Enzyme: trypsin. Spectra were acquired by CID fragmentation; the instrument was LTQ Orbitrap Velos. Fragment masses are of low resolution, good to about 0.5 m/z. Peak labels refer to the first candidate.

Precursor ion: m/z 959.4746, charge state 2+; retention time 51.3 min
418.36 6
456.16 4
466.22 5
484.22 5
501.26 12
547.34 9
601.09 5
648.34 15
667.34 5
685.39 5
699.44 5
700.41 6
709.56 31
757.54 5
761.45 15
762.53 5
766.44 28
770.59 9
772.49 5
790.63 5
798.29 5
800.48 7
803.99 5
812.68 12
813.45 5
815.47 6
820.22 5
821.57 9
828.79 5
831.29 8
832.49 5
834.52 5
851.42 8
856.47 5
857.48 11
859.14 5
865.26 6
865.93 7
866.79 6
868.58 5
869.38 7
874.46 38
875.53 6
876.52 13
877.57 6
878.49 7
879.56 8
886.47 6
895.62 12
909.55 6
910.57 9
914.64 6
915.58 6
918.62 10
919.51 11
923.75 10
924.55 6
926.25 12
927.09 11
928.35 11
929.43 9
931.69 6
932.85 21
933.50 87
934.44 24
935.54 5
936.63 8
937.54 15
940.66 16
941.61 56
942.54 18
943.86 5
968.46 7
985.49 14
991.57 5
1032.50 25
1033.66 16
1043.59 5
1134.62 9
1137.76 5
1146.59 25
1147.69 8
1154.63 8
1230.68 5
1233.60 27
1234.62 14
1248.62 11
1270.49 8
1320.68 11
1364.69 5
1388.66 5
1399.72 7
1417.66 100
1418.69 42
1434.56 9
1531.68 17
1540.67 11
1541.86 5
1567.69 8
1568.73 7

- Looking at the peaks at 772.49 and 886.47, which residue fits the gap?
  The spacing comes out at 113.98. That corresponds to asparagine (N), residue mass 114.04.

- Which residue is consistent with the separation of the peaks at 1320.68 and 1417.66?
  Between the peaks lies a gap of 96.98, matching proline (P), for which the residue mass is 97.05.

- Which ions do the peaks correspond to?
  y4 at 418.36, y5 +E at 547.34, y6 +T at 648.34, y7 +L at 761.45, y8 +D at 876.52, y9 +G at 933.50, y10 +V at 1032.50, y11 +N at 1146.59, y12 +S at 1233.60, y13 +S at 1320.68, y14 +P at 1417.66, y14^2 at 709.56, y15 +N at 1531.68, y15^2 at 766.44, y17^2 +SE at 874.46, b5 at 501.26, b7 +PS at 685.39, b8 +S at 772.49, b9 +N at 886.47, b10 +V at 985.49, b13 +GDL at 1270.49, y14-H2O at 1399.72, b5-NH3 at 484.22, b7-H2O at 667.34, b9-NH3 at 869.38, b10-NH3 at 968.46, y7 13C at 762.53, y8 13C at 877.57, y9 13C at 934.44, y10 13C at 1033.66, y11 13C at 1147.69, y12 13C at 1234.62, y14 13C at 1418.69

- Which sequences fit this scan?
  AVSENPSSNVGDLTESLAK
Confidence: 0.99
Other candidates: none

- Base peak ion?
  The ion y14 gives the peak at m/z 1417.66; it corresponds to the last 14 residues (PSSNVGDLTESLAK), charge 1+.

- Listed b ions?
  b5, b7, b8, b9, b10 and b13.

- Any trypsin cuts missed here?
  Missed sites: 0.